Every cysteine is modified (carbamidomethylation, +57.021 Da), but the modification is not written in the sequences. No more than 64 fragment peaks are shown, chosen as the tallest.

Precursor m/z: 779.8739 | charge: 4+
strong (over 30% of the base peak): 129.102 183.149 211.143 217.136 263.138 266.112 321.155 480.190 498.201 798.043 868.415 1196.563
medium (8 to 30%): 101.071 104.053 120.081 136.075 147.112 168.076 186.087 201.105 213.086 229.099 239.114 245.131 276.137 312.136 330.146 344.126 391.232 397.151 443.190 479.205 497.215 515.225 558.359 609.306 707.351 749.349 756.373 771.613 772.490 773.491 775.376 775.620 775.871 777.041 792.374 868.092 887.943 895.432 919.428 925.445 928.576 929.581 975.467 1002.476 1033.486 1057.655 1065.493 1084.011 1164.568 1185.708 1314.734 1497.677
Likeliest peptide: QGPMTPLPDMVTIHTPKEEEEFAM[+15.9949]KPF
Confidence: strong, 90%
Mods: oxidation on M24; Chemical formula: C139H214N32O43S3; Monoisotopic mass: 3115.4705 Da; Matched intensity: 62%; Measured neutral mass: 3115.466 Da; Peptide ends: one end was not made by the enzyme
Fragment matches: 101.071 -> a1, 104.053 -> imm M, 120.081 -> imm F, 168.076 -> b2-H2O, 183.149 -> int. PL-CO, 186.087 -> b2, 201.105 -> int. PM-CO, 211.143 -> int. PL, 213.086 -> int. PD, 229.099 -> int. PM, 239.114 -> int. HT, 263.138 -> y2, 266.112 -> b3-NH3, 276.137 -> int. M[+15.9949]K, 312.136 -> int. PMT-H2O, 330.146 -> int. PMT, 344.126 -> int. PDM, 391.232 -> y3, 397.151 -> b4-NH3, 497.215 -> b5-H2O, 498.201 -> b5-NH3, 515.225 -> b5, 609.306 -> y5, 707.351 -> b7-H2O, 749.349 -> y12++, 756.373 -> y6, 775.376 -> p-H2O++++, 775.620 -> p-NH3++++, 775.871 -> p-NH3++++ iso1, 798.043 -> y20+++, 868.092 -> y22+++, 919.428 -> b9-H2O, 975.467 -> y16++, 1164.568 -> y20-CH4SO++, 1196.563 -> y20++, 1497.677 -> y12

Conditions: Taxonomy: Marchantia polymorpha. Conditions of this sample: run type: fraction series; material: thallus with rhizoids; pooled conditions: Tak-1, Tak-2, Mpfer-1, Mpmri-1; extract: strong cation exchange fractionation; fraction: SCX fraction 8. The protease here was trypsin. Instrument: Q Exactive Plus (fragmentation by HCD).